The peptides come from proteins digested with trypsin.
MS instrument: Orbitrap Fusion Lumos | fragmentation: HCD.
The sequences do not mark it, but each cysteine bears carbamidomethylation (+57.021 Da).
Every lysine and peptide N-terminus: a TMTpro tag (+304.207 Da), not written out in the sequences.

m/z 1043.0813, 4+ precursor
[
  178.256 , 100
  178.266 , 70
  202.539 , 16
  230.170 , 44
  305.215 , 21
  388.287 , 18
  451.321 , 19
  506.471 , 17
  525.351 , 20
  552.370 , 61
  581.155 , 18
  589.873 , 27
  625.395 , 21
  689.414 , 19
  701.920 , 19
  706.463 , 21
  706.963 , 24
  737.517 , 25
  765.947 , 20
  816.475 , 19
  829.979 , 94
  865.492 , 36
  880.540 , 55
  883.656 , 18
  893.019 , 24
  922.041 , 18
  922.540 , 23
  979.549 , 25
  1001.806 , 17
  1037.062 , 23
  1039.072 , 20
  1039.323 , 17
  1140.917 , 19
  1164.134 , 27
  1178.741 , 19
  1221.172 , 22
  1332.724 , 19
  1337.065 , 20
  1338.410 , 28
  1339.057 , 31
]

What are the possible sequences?
1. KALQEAH(+15.99)QQALDDLQAEEDKVNTLTK	90%

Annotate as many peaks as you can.
305.215 -> tag ion, 451.321 -> y1, 525.351 -> b4^2, 552.370 -> y2, 589.873 -> b5^2, 625.395 -> b6^2, 701.920 -> b7^2, 706.463 -> y7^2, 706.963 -> y7^2 13C, 737.517 -> b1, 765.947 -> b8^2, 829.979 -> b9^2, 865.492 -> b10^2, 880.540 -> y5, 893.019 -> y10^2, 922.041 -> b11^2, 922.540 -> b11^2 13C, 979.549 -> b12^2, 1037.062 -> b13^2, 1164.134 -> y15^2, 1178.741 -> b5

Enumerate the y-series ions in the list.
y1, y2, y5, y7, y10 and y15.

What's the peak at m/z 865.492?
The peak at m/z 865.492 is assigned to b10^2, which represents the first 10 residues (KALQEAHQQA), charge 2+.

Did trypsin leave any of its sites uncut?
Cleavage was missed after K1 and K20, for a total of 2.